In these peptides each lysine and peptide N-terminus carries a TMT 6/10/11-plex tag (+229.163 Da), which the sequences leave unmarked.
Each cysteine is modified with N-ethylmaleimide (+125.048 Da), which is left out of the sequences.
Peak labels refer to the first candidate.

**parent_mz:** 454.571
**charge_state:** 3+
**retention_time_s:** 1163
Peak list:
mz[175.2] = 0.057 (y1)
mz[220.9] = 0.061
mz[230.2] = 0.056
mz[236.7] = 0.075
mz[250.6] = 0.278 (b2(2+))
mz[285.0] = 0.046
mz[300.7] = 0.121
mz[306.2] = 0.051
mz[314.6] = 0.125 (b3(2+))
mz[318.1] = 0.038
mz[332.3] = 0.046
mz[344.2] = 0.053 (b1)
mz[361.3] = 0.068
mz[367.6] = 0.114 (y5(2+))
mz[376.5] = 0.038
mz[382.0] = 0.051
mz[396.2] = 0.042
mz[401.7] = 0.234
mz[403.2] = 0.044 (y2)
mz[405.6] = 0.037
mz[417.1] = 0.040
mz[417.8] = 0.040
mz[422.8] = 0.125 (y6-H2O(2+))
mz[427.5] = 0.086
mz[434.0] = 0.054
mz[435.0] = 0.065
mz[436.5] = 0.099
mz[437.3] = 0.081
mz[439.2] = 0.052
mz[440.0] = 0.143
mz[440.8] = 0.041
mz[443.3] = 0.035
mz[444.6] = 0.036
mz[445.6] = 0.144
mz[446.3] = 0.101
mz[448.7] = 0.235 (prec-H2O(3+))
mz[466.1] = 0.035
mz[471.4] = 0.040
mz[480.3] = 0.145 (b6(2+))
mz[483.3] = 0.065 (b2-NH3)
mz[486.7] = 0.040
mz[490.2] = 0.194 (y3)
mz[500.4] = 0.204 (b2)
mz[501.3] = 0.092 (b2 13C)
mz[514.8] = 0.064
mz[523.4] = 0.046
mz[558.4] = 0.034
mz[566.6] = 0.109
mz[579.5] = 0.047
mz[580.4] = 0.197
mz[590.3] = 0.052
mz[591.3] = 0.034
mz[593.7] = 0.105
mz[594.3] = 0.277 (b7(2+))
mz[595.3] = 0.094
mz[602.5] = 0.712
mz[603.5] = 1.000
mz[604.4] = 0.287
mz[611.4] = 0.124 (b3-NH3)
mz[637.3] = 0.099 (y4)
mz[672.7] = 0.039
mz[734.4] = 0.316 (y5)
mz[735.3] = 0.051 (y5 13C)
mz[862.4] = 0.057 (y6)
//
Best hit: NRQPFSCR
Chance of being right: 99%
Other candidates: none found
Chemical formula: C55[13C]4H93N18[15N]O16S | Theoretical neutral mass: 1360.6873 Da | Share of listed intensity explained: 35% | Cleavages seen: 7 of 7 | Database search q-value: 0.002 | Protein: Very long chain fatty acid elongase 5 (Elovl5, Q8BHI7) | Location: 55-62 | Organism: Mus musculus | Order not shown by the fragments: none

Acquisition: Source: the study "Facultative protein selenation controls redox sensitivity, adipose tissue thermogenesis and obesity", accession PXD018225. The biological material was derived from Mus musculus. The proteins underwent trypsin digestion. Fragmentation was carried out by CID, with LTQ Orbitrap Velos as the instrument. MS2 resolution: low (0.5 m/z tolerance).